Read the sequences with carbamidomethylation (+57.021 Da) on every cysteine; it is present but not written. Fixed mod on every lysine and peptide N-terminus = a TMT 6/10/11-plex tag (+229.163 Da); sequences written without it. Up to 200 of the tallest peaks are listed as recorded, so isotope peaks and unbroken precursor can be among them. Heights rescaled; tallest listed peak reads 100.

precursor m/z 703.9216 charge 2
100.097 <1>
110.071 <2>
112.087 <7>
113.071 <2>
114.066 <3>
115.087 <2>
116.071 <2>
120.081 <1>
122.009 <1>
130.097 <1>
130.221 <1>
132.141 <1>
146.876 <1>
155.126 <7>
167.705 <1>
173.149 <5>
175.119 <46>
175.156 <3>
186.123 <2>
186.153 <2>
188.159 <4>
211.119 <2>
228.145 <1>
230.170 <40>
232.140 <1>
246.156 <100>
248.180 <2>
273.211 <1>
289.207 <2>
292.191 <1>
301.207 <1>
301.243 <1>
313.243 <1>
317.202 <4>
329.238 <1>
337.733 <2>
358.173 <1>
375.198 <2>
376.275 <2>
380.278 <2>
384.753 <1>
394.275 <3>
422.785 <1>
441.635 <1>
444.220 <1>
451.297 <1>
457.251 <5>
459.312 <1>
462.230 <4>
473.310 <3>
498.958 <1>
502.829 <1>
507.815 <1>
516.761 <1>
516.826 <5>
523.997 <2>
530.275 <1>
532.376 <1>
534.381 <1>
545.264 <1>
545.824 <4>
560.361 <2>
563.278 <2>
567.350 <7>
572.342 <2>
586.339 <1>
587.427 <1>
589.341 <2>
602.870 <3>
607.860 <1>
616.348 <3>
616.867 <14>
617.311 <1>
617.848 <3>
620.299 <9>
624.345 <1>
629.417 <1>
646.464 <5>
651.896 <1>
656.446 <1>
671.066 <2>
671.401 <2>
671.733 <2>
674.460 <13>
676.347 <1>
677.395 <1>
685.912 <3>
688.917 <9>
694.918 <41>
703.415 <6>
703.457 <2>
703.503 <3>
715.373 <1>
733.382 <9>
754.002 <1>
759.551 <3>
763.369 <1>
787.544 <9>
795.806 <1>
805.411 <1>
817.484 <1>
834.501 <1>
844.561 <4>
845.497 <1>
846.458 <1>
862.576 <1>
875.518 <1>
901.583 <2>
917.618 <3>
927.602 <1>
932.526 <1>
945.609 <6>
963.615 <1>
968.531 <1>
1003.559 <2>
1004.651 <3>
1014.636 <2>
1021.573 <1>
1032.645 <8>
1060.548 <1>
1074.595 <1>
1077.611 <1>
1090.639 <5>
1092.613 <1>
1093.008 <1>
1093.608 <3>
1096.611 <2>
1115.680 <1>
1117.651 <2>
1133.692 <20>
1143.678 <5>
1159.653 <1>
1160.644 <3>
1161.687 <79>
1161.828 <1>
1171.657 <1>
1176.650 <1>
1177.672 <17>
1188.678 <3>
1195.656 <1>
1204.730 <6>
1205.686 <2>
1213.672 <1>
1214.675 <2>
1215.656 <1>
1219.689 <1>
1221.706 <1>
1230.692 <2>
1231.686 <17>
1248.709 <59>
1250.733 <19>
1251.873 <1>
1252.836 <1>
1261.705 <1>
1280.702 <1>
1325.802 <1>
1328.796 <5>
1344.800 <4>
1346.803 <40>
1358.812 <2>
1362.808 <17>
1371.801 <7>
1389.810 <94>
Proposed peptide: SKLGTSEAR
Confidence: confident
Modified residues: only the fixed ones
Calculated monoisotopic mass: 1405.8295 Da
Error: -0.6 ppm
Bonds covered: 8 of 8
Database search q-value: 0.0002
Measured neutral mass: 1405.829 Da
Explained peaks:
| m/z | ion |
|---|---|
| 112.087 | imm(R-NH3) |
| 175.119 | y1 |
| 228.145 | y2-H2O |
| 230.170 | tag ion |
| 246.156 | y2 |
| 289.207 | a1 |
| 317.202 | b1 |
| 358.173 | y3-NH3 |
| 375.198 | y3 |
| 422.785 | b4^2+ |
| 444.220 | y4-H2O |
| 462.230 | y4 |
| 473.310 | b5^2+ |
| 507.815 | b6-H2O^2+ |
| 516.826 | b6^2+ |
| 545.264 | y5-H2O |
| 545.824 | y8^2+ |
| 563.278 | y5 |
| 572.342 | b7-H2O^2+ |
| 607.860 | b8-H2O^2+ |
| 616.867 | b8^2+ |
| 620.299 | y6 |
| 629.417 | int. KLGT |
| 646.464 | a2 |
| 656.446 | b2-H2O |
| 674.460 | b2 |
| 694.918 | prec-H2O^2+ |
| 715.373 | y7-H2O |
| 733.382 | y7 |
| 759.551 | a3 |
| 787.544 | b3 |
| 844.561 | b4 |
| 917.618 | a5 |
| 927.602 | b5-H2O |
| 945.609 | b5 |
| 1004.651 | a6 |
| 1014.636 | b6-H2O |
| 1032.645 | b6 |
| 1090.639 | y8 |
| 1133.692 | a7 |
| 1143.678 | b7-H2O |
| 1161.687 | b7 |

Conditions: The specimen is from Staphylococcus aureus. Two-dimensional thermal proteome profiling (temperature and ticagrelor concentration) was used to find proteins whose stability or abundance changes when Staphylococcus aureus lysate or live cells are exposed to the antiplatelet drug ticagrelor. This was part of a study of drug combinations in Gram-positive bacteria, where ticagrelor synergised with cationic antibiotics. Recorded for this sample: tmt mix: ticagrelor doses and temperatures (2D thermal proteome profiling). The sample was digested using trypsin. What were the spectra measured on? Q Exactive.